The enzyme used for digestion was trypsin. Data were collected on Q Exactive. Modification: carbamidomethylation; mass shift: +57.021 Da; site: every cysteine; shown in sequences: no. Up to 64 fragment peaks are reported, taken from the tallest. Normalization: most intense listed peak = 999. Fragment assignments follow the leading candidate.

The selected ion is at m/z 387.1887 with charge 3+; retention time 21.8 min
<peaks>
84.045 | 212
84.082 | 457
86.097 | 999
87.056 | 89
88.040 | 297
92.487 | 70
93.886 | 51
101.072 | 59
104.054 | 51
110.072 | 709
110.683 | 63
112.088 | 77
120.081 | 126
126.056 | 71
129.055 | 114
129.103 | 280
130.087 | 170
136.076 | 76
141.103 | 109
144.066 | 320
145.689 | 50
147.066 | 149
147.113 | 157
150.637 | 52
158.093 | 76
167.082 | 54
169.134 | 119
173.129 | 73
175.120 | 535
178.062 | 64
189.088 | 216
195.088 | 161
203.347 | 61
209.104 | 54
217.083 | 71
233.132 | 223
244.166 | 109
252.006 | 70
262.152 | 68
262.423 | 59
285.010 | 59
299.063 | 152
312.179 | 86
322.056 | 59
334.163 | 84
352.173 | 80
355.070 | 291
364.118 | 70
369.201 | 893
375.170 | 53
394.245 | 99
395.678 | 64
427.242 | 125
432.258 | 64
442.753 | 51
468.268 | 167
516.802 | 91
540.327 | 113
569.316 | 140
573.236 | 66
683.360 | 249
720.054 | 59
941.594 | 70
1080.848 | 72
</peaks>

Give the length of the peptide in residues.
10 residues long.

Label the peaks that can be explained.
175.120 is y(1), 312.179 is y(2), 369.201 is y(3), 468.268 is y(4), 569.316 is y(5), 683.360 is y(6), 217.083 is b(2), 364.118 is b(3), 158.093 is y(1)-NH3, 352.173 is y(3)-NH3, 573.236 is b(5)-H2O, 88.040 is a(1), 189.088 is a(2), 195.088 is internal-GH, 375.170 is internal-M[Oxidation]IN, 86.097 is imm(L/I), 87.056 is imm(N), 104.054 is imm(M), 110.072 is imm(H), 112.088 is imm(R-NH3)

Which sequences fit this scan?
DTM[Oxidation]INTVGHR (99%)

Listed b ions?
b2 and b3.